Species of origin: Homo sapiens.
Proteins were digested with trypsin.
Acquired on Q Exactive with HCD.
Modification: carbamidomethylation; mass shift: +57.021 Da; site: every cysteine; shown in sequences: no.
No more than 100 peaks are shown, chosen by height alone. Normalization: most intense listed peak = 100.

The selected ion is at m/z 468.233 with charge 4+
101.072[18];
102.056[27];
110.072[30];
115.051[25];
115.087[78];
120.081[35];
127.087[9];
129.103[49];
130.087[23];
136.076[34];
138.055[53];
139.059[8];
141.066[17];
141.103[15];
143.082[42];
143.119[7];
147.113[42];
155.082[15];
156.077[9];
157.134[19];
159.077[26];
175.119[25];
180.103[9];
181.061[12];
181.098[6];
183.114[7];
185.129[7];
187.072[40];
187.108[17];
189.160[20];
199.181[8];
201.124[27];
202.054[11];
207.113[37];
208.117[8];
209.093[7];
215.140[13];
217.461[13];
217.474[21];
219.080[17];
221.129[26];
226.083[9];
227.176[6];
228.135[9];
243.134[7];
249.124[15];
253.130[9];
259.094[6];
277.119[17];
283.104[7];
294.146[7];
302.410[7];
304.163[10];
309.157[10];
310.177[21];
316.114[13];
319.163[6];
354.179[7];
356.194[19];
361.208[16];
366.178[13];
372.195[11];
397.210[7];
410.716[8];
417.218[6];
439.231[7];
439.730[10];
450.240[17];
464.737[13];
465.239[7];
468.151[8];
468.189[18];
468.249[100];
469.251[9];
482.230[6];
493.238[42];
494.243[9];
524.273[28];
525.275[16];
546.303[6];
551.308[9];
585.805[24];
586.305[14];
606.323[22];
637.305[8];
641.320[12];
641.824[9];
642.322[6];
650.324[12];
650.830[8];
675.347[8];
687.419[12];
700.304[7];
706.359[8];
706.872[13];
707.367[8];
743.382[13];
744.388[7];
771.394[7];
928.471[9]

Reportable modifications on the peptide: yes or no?
Yes, report a diglycine remnant of ubiquitin on K8.

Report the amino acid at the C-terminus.
R, that is, arginine.

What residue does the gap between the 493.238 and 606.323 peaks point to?
For a gap of 113.085, the match is leucine or isoleucine (L/I), with residue mass 113.084.

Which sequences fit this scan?
AAGEELEK[GG]GQHLGSSSR
Assignment confidence: very strong, 99%
Not ruled out: none found

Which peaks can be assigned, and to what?
101.072 [imm(Q)], 102.056 [imm(E)], 110.072 [imm(H)], 115.087 [a2], 143.082 [b2], 175.119 [y1], 316.114 [GEE internal], 372.195 [y7^2], 464.737 [y9^2], 465.239 [y9^2 13C], 493.238 [y5], 494.243 [y5 13C], 585.805 [y10^2], 586.305 [y10^2 13C], 606.323 [y6], 641.320 [y11-H2O^2], 641.824 [y11-H2O^2 13C], 642.322 [y11-H2O^2 13C2], 650.324 [y11^2], 650.830 [y11^2 13C], 706.872 [y12^2], 743.382 [y7], 744.388 [y7 13C], 771.394 [y13^2], 928.471 [y9]

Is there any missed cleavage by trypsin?
No missed cleavages.

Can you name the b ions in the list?
b2.